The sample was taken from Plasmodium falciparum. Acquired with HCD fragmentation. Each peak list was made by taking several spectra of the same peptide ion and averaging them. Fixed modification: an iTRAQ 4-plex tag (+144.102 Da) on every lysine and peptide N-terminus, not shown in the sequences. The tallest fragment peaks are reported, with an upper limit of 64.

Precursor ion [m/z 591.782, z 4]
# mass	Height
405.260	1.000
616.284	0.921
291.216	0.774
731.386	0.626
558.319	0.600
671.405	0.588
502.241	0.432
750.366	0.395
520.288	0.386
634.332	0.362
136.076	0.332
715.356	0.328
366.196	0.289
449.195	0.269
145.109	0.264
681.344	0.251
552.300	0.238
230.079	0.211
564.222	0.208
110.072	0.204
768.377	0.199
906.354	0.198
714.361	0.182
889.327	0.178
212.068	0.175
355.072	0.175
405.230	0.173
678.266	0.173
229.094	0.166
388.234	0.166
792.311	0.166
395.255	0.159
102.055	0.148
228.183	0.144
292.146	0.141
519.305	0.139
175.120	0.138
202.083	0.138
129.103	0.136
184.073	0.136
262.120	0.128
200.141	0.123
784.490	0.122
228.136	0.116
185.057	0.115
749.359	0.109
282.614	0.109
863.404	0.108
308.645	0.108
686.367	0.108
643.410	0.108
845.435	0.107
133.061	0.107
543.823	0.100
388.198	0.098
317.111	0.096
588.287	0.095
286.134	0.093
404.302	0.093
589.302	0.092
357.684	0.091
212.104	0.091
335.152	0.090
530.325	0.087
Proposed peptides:
1. ENNNVNSDNINFNPNDNK (confidence 99%)
Formula: C91[13C]6H150N30[15N]2O37; Monoisotopic mass: 2363.0982 Da; Bond coverage: 11 of 17
Peak identities: y1+ at 291.22 | y2+ at 405.26 | y3+ at 520.29 | y4+ at 634.33 | y5+ at 731.39 | y5++ at 366.20 | y6+ at 845.44 | y12++ at 768.38 | b2+ at 388.20 | b3+ at 502.24 | b4+ at 616.28 | b5+ at 715.36 | y2-NH3+ at 388.23 | y5-NH3+ at 714.36 | y5-NH3++ at 357.68 | a4+ at 588.29 | int. NS-H2O at 184.07 | int. NI-CO at 200.14 | int. NS at 202.08 | int. NP at 212.10 | int. NI at 228.14 | int. NN at 229.09 | int. DN at 230.08 | int. NF at 262.12 | int. NSD at 317.11 | imm. E at 102.06 | intact tag at 145.11